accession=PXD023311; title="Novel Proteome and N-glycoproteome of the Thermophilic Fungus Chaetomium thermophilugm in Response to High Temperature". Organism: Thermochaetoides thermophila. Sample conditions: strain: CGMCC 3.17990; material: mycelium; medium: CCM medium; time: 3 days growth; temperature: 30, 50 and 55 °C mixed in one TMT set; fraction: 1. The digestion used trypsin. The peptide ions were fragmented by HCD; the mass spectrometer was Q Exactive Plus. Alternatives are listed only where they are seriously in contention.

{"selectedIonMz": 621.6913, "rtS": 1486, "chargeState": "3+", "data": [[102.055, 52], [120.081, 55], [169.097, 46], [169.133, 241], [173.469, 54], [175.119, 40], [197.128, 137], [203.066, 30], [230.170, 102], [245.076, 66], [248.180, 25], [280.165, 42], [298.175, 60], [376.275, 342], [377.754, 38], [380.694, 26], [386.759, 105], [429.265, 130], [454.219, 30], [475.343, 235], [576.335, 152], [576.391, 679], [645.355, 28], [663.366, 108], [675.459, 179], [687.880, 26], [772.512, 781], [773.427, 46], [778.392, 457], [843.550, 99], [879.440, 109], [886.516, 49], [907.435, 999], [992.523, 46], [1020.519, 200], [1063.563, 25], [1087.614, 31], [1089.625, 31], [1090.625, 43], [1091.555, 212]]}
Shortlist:
1. [TMT6plex]-AGAFSDEIAPVTVK[TMT6plex] (99%)
Chemical formula: C79[13C]8H141N17[15N]2O25 | Monoisotopic mass: 1862.0555 Da | Error: -1.8 ppm | Share of listed intensity explained: 94% | Protein match: acetyl-CoA C-acetyltransferase (CTHT_0034340, G0S665) | Position in protein: 224-237 | Organism: Chaetomium thermophilum | Precursor neutral mass: 1862.052 Da
Interpreted peaks: 102.055 [immonium E], 120.081 [immonium F], 169.097 [AP internal], 169.133 [PV-CO internal], 197.128 [PV internal], 203.066 [SD internal], 230.170 [intact tag], 245.076 [DE internal], 280.165 [PVT-H2O internal], 298.175 [PVT internal], 376.275 [y_1], 377.754 [y_5-H2O++], 386.759 [y_5++], 429.265 [b_3], 475.343 [y_2], 576.335 [b_4], 576.391 [y_3], 645.355 [b_5-H2O], 663.366 [b_5], 675.459 [y_4], 772.512 [y_5], 773.427 [y_13-NH3++], 778.392 [b_6], 843.550 [y_6], 879.440 [a_7], 907.435 [b_7], 992.523 [a_8], 1020.519 [b_8], 1063.563 [a_9], 1091.555 [b_9]